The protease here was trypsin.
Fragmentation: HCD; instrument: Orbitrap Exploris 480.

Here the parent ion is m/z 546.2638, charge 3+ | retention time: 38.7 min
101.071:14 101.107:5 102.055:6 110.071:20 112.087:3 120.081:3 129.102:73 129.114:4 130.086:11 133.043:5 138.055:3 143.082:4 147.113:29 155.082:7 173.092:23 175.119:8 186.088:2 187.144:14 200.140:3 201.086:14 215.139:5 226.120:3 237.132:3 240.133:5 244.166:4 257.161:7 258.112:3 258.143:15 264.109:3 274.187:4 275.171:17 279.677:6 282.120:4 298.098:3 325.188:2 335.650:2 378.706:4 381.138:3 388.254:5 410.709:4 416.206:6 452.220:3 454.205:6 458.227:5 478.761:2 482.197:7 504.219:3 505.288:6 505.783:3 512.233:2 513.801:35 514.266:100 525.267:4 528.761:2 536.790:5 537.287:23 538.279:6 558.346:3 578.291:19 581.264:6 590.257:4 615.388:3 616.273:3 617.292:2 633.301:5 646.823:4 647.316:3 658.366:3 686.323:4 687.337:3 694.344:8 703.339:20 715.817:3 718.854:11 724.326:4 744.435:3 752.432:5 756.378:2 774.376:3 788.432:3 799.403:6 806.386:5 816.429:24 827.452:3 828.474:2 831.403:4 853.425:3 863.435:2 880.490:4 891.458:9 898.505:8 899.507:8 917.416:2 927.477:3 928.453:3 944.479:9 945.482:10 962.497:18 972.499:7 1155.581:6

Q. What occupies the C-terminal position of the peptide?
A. Lysine, symbol K.

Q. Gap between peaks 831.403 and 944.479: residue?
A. The gap amounts to 113.076; the matching residue is leucine or isoleucine (L/I) at residue mass 113.084.

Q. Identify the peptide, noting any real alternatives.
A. AEGSHPGGIHIEM(ox)TGK
How sure: 99%
Other contenders: none

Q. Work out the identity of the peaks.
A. [(129.10, "y1-H2O"), (147.11, "y1"), (173.09, "a2"), (110.07, "imm(H)"), (578.29, "y11++"), (201.09, "b2"), (130.09, "y1-NH3"), (718.85, "y14++"), (945.48, "y8 iso1"), (944.48, "y8"), (694.34, "y6"), (482.20, "b5"), (102.06, "imm(E)"), (454.21, "a5"), (1155.58, "y11"), (416.21, "y7++"), (581.26, "y5"), (101.11, "imm(K)"), (806.39, "b9"), (282.12, "GSH internal"), (880.49, "y8-CH4SO"), (831.40, "y7"), (646.82, "y12++"), (258.11, "b3"), (774.38, "y15-H2O++"), (264.11, "GSH-H2O internal"), (927.48, "y8-NH3"), (452.22, "y4"), (528.76, "b11++"), (325.19, "PGGI internal")]
Probable second peptide in the scan: KAM(ox)ENLLQK (2+, m/z 545.80): b2 200.14, y2 275.17, y3 388.25, b5 590.26, b6 703.34, b7 816.43, y7 891.46, y8 962.50